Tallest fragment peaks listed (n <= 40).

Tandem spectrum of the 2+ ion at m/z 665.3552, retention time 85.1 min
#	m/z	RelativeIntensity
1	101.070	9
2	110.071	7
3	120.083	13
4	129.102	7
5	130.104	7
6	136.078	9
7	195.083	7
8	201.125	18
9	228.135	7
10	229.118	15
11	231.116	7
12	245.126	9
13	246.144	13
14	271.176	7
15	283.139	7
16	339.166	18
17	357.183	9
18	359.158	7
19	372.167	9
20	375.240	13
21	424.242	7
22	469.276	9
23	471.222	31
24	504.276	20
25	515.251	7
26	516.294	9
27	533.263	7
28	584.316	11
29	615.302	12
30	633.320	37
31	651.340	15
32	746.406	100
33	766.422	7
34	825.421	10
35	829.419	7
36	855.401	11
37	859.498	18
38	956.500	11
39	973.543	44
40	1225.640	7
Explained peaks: y6 746.406 | y8 973.543 | y5 633.320 | b4 471.222 | y4 504.276 | a2 201.125 | y7 859.498 | b3-H2O 339.166 | b2 229.118 | y3 375.240 | y5-H2O 615.302 | b5 584.316 | y8-NH3 956.500 | b3 357.183 | internal LQNI 469.276 | y2-NH3 245.126 | internal NI 228.135
Proposed peptide: DLQNIIEEISR (prob. 99%)
Chemical formula: C56H96N16O21
Calculated monoisotopic mass: 1328.6936 Da
Mass error: +1.7 ppm
Share of listed intensity explained: 67%
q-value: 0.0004
Neutral mass: 1328.696 Da

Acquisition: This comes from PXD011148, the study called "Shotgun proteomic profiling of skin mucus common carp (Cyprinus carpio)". The analysed material came from Cyprinus carpio. Sample conditions: material: skin mucus; treatment: non-exposed control; group: non-exposed control. The protease here was trypsin. MS instrument: TripleTOF 5600.